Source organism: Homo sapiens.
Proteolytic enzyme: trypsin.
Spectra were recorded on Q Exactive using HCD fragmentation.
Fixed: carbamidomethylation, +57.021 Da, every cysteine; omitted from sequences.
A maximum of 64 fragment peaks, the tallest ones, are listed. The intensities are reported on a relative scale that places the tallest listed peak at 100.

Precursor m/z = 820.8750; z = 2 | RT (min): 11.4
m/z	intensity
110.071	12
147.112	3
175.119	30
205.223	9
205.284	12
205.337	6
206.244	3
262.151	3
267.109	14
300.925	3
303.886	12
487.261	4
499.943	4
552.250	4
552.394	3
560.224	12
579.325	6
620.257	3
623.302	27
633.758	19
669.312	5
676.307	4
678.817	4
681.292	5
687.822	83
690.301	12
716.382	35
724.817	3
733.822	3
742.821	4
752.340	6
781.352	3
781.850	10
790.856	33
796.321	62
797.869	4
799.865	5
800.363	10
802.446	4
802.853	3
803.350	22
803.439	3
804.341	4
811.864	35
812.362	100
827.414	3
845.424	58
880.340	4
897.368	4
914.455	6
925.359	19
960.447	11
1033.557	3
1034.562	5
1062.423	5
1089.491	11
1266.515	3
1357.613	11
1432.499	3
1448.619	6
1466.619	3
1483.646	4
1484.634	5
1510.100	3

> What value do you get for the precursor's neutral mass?
The expression (m/z − 1.00728) × 2 evaluates to 1639.735 Da.

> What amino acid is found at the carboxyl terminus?
Arginine, R.

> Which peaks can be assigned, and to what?
y1 +R 175.12
y2 +S 262.15
y5 +GFI 579.33
y6 +H 716.38
y7 +E 845.42
y8 +D 960.45
y9 +Q(deam) 1089.49
y10++ +R 623.30
y11++ +E 687.82
y12++ +E 752.34
b2 +HE 267.11
b4 +ER 552.25
b5 +Q(deam) 681.29
b6 +D 796.32
b7 +E 925.36
b8 +H 1062.42
b9++ +G 560.22
b10 +F 1266.52
b10++ 633.76
b11++ +I 690.30
b12 +S 1466.62
b12++ 733.82
y7-H2O 827.41
y11-NH3 1357.61
y11-H2O++ 678.82
b12-H2O 1448.62
b12-H2O++ 724.82
a7 897.37
prec-H2O++ 811.86
prec-NH3++ 812.36
immonium H 110.07

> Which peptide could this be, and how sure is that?
- HEERQ(deam)DEHGFISR [99%]

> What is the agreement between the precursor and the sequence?
m/z calculated: 820.8742. Resulting error: +0.9 ppm.